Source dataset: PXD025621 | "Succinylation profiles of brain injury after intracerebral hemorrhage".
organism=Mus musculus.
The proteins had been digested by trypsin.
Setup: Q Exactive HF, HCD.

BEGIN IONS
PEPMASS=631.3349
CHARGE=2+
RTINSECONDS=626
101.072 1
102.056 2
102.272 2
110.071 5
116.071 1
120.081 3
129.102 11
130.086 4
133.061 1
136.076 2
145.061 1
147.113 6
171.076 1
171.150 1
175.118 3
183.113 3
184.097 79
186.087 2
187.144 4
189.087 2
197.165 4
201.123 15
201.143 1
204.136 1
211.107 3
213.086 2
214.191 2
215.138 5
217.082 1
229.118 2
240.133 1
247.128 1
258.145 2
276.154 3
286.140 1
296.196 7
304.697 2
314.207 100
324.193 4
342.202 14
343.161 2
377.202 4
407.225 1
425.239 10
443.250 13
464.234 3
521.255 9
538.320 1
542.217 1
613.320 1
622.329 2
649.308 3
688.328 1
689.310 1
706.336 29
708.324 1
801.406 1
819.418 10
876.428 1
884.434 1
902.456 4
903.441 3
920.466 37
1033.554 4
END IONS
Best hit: K[Succinyl]ITIGQGSTEK (99%)
Calculated monoisotopic mass: 1260.6561 Da | Error: -0.7 ppm | Matched intensity: 69% | Cleavages seen: 10 of 10 | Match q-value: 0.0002 | Protein's organism: Mus musculus | Observed mass: 1260.655 Da | Stretches of unproven order: none
Explained peaks:
314.207 a2
920.466 y9
706.336 y7
201.123 a1
342.202 b2
443.250 b3
129.102 y1-H2O
819.418 y8
425.239 b3-H2O
521.255 y5
147.113 y1
215.138 int. IT
377.202 y3
187.144 int. IT-CO
1033.554 y10
902.456 y9-H2O
130.086 y1-NH3
324.193 b2-H2O
903.441 y9-NH3
276.154 y2
649.308 y6
464.234 y4
258.145 y2-H2O
102.056 Imm-E
189.087 int. ST
186.087 int. GQ
622.329 parent-H2O++
145.061 int. GS
538.320 b4-H2O
801.406 y8-H2O
101.072 Imm-Q
688.328 y7-H2O
689.310 y7-NH3
171.076 int. ST-H2O